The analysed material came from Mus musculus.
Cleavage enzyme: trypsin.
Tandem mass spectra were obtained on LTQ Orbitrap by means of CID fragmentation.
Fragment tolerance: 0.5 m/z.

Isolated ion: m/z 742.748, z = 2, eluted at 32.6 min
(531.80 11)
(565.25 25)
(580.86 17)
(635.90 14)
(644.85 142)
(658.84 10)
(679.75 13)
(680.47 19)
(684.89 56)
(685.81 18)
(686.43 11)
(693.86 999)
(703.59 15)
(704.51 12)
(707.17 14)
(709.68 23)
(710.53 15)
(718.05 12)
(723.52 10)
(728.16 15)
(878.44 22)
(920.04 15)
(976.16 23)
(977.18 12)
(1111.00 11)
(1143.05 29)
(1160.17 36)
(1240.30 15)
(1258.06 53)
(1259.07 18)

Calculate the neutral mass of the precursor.
The value is 1483.481 Da, the product of (m/z − 1.00728) and 2.

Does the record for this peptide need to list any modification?
Yes. On the peptide: phosphorylation on S3, phosphorylation on S5 and carbamidomethylation on C8.

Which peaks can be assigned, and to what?
693.86 [p-H3PO4(2+)], 1258.06 [y(9)], 1160.17 [y(9)-H3PO4], 565.25 [y(4)], 976.16 [y(7)], 878.44 [y(7)-H3PO4], 1259.07 [y(9) M+1], 1240.30 [b(10)-H3PO4], 707.17 [b(6)-H3PO4], 977.18 [y(7) M+1]

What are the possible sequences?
{"ILS(+79.97)DS(+79.97)EDC(+57.02)EEK": "99%"}

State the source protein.
Bromodomain and WD repeat-containing protein 1 (Brwd1, Q921C3), residues 1808 to 1818.

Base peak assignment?
m/z 693.86 represents p-H3PO4(2+), namely the whole peptide after loss of phosphoric acid.